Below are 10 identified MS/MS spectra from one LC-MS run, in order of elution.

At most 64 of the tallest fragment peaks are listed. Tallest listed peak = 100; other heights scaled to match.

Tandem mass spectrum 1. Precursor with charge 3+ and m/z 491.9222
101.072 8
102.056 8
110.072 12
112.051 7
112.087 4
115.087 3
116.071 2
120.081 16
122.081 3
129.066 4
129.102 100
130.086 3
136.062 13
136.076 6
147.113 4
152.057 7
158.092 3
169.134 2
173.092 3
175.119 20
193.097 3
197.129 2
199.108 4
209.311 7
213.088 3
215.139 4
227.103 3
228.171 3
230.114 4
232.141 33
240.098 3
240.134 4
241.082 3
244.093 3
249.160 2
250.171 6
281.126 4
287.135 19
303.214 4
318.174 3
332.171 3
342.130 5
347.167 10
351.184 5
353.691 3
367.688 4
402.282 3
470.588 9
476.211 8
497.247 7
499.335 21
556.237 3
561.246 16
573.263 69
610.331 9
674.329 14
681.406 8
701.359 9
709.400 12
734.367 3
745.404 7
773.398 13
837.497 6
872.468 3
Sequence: M(+15.99)RQELVKPEDGR, probability 99%
PTMs: oxidation on M1 | Error: +2.9 ppm | Backbone bonds with an ion: 8 of 11
Labelled peaks: 101.072 (Q immonium), 102.056 (E immonium), 112.087 (R-NH3 immonium), 158.092 (y1-NH3), 175.119 (y1), 232.141 (y2), 281.126 (b4++), 287.135 (y5++), 342.130 (internal PED), 347.167 (y3), 351.184 (y6++), 470.588 (parent-CH4SO+++), 476.211 (y4), 497.247 (b4-CH4SO), 556.237 (y5-NH3), 561.246 (b4), 573.263 (y5), 610.331 (b5-CH4SO), 674.329 (b5), 701.359 (y6), 709.400 (b6-CH4SO), 745.404 (a6), 773.398 (b6), 837.497 (b7-CH4SO)

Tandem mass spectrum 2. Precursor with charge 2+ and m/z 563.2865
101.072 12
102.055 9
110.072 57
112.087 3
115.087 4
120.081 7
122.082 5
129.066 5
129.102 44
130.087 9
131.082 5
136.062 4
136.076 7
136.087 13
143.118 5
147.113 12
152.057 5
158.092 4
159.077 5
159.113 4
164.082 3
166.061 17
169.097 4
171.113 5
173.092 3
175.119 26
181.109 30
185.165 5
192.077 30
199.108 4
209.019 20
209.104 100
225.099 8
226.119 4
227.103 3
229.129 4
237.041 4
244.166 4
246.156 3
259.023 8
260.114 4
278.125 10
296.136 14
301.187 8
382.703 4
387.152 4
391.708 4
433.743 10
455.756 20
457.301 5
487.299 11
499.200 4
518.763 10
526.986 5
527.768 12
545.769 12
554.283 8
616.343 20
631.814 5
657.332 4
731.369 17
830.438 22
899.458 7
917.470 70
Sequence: AHSVDEAAVAR, probability 99%
PTMs: none | Error: +0.9 ppm | Backbone bonds with an ion: 8 of 10
Labelled peaks: 102.055 (E immonium), 110.072 (H immonium), 112.087 (R-NH3 immonium), 143.118 (internal AV-CO), 158.092 (y1-NH3), 171.113 (internal AV), 175.119 (y1), 181.109 (a2), 209.104 (b2), 225.099 (internal HS), 229.129 (y2-NH3), 246.156 (y2), 278.125 (b3-H2O), 296.136 (b3), 387.152 (internal DEAA), 487.299 (y5), 518.763 (y10-H2O++), 527.768 (y10++), 554.283 (parent-H2O++), 616.343 (y6), 731.369 (y7), 830.438 (y8), 899.458 (y9-H2O), 917.470 (y9)

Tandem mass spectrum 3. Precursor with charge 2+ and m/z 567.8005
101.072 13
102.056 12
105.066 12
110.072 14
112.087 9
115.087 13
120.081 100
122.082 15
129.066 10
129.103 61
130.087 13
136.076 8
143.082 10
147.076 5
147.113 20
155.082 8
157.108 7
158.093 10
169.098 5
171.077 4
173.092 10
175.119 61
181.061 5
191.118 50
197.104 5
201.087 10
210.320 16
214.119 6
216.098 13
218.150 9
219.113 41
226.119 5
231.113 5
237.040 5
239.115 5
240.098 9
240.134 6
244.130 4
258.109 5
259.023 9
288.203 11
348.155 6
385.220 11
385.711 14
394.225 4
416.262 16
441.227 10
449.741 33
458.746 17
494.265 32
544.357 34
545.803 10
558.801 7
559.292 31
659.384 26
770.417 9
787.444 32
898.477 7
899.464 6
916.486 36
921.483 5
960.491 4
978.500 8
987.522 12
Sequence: FAEQDKQIR, probability 99%
PTMs: none | Error: +3.1 ppm | Backbone bonds with an ion: 8 of 8
Labelled peaks: 101.072 (Q immonium), 102.056 (E immonium), 112.087 (R-NH3 immonium), 120.081 (F immonium), 157.108 (y1-H2O), 158.093 (y1-NH3), 173.092 (internal AE-CO), 175.119 (y1), 191.118 (a2), 201.087 (internal AE), 219.113 (b2), 240.098 (internal EQ-H2O), 244.130 (internal DK), 258.109 (internal EQ), 288.203 (y2), 348.155 (b3), 385.220 (y6-H2O++), 385.711 (y6-NH3++), 394.225 (y6++), 416.262 (y3), 449.741 (y7-H2O++), 458.746 (y7++), 494.265 (y8++), 544.357 (y4), 659.384 (y5), 770.417 (y6-NH3), 787.444 (y6), 898.477 (y7-H2O), 899.464 (y7-NH3), 916.486 (y7), 987.522 (y8)

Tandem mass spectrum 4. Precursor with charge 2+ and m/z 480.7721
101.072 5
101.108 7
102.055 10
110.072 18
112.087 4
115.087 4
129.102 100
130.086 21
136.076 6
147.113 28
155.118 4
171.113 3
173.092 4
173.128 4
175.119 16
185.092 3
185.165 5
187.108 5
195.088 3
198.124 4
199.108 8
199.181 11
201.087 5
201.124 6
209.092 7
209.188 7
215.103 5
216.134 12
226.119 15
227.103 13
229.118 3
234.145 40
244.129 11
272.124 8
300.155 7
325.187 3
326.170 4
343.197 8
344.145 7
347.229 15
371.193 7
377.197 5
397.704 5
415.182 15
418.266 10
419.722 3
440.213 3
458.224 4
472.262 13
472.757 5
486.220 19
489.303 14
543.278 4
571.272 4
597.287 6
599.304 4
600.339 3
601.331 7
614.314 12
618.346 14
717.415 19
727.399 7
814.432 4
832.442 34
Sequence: KDVEAALSK, probability 99%
PTMs: none | Error: +0.9 ppm | Backbone bonds with an ion: 8 of 8
Labelled peaks: 101.108 (a1), 102.055 (E immonium), 129.102 (y1-H2O), 130.086 (y1-NH3), 147.113 (y1), 173.092 (internal EA-CO), 187.108 (internal DV-CO), 201.087 (internal EA), 201.124 (y4-NH3++), 215.103 (internal DV), 216.134 (a2), 226.119 (b2-H2O), 227.103 (b2-NH3), 229.118 (internal VE), 234.145 (y2), 244.129 (b2), 272.124 (internal EAA), 300.155 (internal VEA), 325.187 (b3-H2O), 326.170 (b3-NH3), 343.197 (b3), 344.145 (internal DVE), 347.229 (y3), 371.193 (internal VEAA), 415.182 (internal DVEA), 418.266 (y4), 472.262 (parent-NH3++), 489.303 (y5), 543.278 (b5), 597.287 (b6-NH3), 600.339 (y6-H2O), 614.314 (b6), 618.346 (y6), 717.415 (y7), 727.399 (b7), 814.432 (b8), 832.442 (y8)

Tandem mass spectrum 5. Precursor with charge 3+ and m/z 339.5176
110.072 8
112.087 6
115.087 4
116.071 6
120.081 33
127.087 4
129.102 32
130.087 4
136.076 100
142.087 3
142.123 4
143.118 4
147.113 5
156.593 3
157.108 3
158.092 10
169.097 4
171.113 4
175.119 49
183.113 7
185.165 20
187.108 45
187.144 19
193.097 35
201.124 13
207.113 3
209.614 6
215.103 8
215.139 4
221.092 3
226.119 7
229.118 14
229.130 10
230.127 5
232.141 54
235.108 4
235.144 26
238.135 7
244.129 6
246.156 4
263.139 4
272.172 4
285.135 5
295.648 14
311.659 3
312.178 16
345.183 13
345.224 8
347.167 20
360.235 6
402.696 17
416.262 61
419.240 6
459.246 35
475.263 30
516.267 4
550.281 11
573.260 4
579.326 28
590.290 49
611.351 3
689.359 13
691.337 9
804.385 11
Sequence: VLDVDKDGR, probability 99%
PTMs: none | Error: +1.1 ppm | Backbone bonds with an ion: 7 of 8
Labelled peaks: 112.087 (R-NH3 immonium), 157.108 (y1-H2O), 158.092 (y1-NH3), 175.119 (y1), 185.165 (a2), 229.130 (y4-H2O++), 232.141 (y2), 238.135 (y4++), 295.648 (y5++), 345.183 (y6++), 347.167 (y3), 402.696 (y7++), 475.263 (y4), 573.260 (y5-NH3), 590.290 (y5), 689.359 (y6), 804.385 (y7)

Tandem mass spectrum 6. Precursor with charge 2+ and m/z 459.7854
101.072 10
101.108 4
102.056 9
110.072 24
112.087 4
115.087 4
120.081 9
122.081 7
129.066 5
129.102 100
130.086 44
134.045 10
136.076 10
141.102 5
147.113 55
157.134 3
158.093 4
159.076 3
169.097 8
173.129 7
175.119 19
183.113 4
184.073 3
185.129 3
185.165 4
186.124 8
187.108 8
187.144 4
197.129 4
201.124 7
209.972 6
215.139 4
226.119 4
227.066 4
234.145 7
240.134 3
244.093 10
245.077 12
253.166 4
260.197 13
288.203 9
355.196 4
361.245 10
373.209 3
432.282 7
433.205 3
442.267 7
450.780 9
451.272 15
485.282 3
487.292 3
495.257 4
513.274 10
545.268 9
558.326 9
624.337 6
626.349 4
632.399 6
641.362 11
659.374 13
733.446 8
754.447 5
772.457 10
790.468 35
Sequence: KGTSLATIK, probability 99%
PTMs: none | Error: +1.8 ppm | Backbone bonds with an ion: 7 of 8
Labelled peaks: 101.108 (a1), 129.102 (y1-H2O), 130.086 (y1-NH3), 147.113 (y1), 157.134 (internal LA-CO), 159.076 (internal GT), 169.097 (b2-NH3), 173.129 (internal SL-CO), 183.113 (internal SL-H2O), 185.129 (internal LA), 186.124 (b2), 187.144 (internal TI-CO), 197.129 (internal TI-H2O), 201.124 (internal SL), 215.139 (internal TI), 260.197 (y2), 361.245 (y3), 373.209 (internal TSLA), 432.282 (y4), 450.780 (parent-H2O++), 451.272 (parent-NH3++), 487.292 (b5), 558.326 (b6), 632.399 (y6), 641.362 (b7-H2O), 659.374 (b7), 733.446 (y7), 754.447 (b8-H2O), 772.457 (b8), 790.468 (y8)

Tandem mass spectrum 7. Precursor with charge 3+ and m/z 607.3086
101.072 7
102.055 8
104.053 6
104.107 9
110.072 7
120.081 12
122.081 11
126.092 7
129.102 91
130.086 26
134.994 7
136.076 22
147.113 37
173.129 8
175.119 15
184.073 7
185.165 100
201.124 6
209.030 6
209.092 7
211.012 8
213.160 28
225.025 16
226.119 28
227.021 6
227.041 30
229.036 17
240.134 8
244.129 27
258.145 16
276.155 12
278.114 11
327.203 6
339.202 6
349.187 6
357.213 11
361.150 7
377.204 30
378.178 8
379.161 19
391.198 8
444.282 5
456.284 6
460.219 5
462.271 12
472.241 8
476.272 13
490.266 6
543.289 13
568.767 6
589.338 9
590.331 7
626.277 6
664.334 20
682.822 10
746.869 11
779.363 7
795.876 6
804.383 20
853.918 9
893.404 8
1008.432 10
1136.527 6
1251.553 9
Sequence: IVDKIDKDNDGMVTEK, probability 99%
PTMs: none | Error: +0.4 ppm | Backbone bonds with an ion: 14 of 15
Labelled peaks: 102.055 (E immonium), 104.053 (M immonium), 129.102 (y1-H2O), 130.086 (y1-NH3), 147.113 (y1), 173.129 (internal VT-CO), 185.165 (a2), 201.124 (internal VT), 213.160 (b2), 244.129 (internal DK), 258.145 (y2-H2O), 276.155 (y2), 357.213 (internal DKI), 377.204 (y3), 456.284 (b4), 472.241 (internal DKID), 476.272 (y4), 568.767 (y10++), 626.277 (y11++), 664.334 (y6), 682.822 (y12++), 746.869 (y13++), 779.363 (y7), 795.876 (y14-NH3++), 804.383 (y14++), 853.918 (y15++), 893.404 (y8), 1008.432 (y9), 1136.527 (y10), 1251.553 (y11)

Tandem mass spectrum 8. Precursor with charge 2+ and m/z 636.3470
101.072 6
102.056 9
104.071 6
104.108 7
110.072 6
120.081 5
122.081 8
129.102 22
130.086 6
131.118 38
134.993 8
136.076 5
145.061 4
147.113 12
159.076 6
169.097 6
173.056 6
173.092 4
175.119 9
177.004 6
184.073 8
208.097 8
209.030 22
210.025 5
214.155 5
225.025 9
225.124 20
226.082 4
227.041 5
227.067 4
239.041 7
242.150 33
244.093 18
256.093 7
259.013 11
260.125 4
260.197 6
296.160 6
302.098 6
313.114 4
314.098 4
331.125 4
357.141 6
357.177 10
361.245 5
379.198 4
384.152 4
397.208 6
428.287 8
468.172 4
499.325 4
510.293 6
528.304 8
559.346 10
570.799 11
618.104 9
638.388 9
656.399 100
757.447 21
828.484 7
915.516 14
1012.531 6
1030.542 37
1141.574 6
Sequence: IQDSATPPTTLK, probability 99%
PTMs: none | Error: +2.0 ppm | Backbone bonds with an ion: 9 of 11
Labelled peaks: 101.072 (Q immonium), 129.102 (y1-H2O), 130.086 (y1-NH3), 147.113 (y1), 159.076 (internal SA), 173.092 (internal AT), 214.155 (a2), 225.124 (b2-NH3), 242.150 (b2), 244.093 (internal QD), 260.125 (internal SAT), 260.197 (y2), 296.160 (internal TPP), 313.114 (internal QDS-H2O), 331.125 (internal QDS), 357.177 (b3), 361.245 (y3), 397.208 (internal TPPT), 510.293 (internal PPTTL), 559.346 (y5), 570.799 (y11-H2O++), 638.388 (y6-H2O), 656.399 (y6), 757.447 (y7), 828.484 (y8), 915.516 (y9), 1012.531 (y10-H2O), 1030.542 (y10), 1141.574 (y11-NH3)

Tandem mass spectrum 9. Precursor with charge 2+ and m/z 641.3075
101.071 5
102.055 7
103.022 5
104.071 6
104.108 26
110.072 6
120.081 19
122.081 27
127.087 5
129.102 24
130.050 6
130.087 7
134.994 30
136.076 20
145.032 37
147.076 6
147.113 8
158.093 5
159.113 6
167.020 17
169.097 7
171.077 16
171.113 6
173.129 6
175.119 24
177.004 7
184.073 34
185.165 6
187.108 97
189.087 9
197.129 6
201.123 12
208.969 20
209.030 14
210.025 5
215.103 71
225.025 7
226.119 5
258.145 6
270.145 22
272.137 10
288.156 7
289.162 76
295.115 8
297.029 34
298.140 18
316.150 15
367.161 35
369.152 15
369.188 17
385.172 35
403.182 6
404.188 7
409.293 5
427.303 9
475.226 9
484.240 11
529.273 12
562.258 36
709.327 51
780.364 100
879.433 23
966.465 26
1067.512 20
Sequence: DVTSVAFSADNR, probability 99%
PTMs: none | Error: +0.6 ppm | Backbone bonds with an ion: 10 of 11
Labelled peaks: 120.081 (F immonium), 158.093 (y1-NH3), 171.077 (internal TS-H2O), 171.113 (internal VA), 173.129 (internal VT-CO), 175.119 (y1), 187.108 (a2), 189.087 (internal TS), 201.123 (internal VT), 215.103 (b2), 258.145 (internal SVA), 272.137 (y2-NH3), 288.156 (a3), 289.162 (y2), 298.140 (b3-H2O), 316.150 (b3), 385.172 (b4-H2O), 403.182 (b4), 404.188 (y3), 475.226 (y4), 484.240 (b5-H2O), 562.258 (y5), 709.327 (y6), 780.364 (y7), 879.433 (y8), 966.465 (y9), 1067.512 (y10)

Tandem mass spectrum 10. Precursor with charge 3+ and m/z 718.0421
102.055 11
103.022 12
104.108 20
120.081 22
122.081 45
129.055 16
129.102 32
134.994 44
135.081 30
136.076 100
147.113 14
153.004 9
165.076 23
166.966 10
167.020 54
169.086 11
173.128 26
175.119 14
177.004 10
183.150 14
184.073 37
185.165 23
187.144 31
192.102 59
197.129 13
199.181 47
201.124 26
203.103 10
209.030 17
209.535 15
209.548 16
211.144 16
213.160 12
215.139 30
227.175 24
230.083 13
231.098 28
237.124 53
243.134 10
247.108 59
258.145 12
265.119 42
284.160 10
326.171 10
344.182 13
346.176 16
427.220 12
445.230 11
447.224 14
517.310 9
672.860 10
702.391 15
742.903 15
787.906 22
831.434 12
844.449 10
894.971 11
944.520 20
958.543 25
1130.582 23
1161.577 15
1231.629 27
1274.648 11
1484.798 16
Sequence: YTVTITELTGELENANKQK, probability 99%
PTMs: none | Error: -0.7 ppm | Backbone bonds with an ion: 12 of 18
Labelled peaks: 102.055 (E immonium), 129.102 (y1-H2O), 136.076 (Y immonium), 147.113 (y1), 237.124 (a2), 247.108 (b2-H2O), 258.145 (y2-NH3), 265.119 (b2), 326.171 (internal ITE-H2O), 344.182 (internal ITE), 346.176 (b3-H2O), 445.230 (internal TITE), 447.224 (b4-H2O), 517.310 (y4), 672.860 (y12++), 702.391 (y6), 787.906 (y14++), 831.434 (y7), 844.449 (y15++), 894.971 (y16++), 944.520 (y8), 1130.582 (y10), 1231.629 (y11)

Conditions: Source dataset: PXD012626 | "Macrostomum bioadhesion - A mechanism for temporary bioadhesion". Taxonomy: Macrostomum lignano. The study identifies the proteins behind temporary adhesion in the flatworm Macrostomum lignano. Adhesive footprints from intact and tail-amputated worms, deglycosylated tail tissue, and lectin PNA pull-downs with blocked-lectin controls were analysed by LC-MS/MS after digestion with different proteases. The sample: strain: DV1. The proteins were cleaved with trypsin. Fragment spectra were generated by HCD and measured on Q Exactive.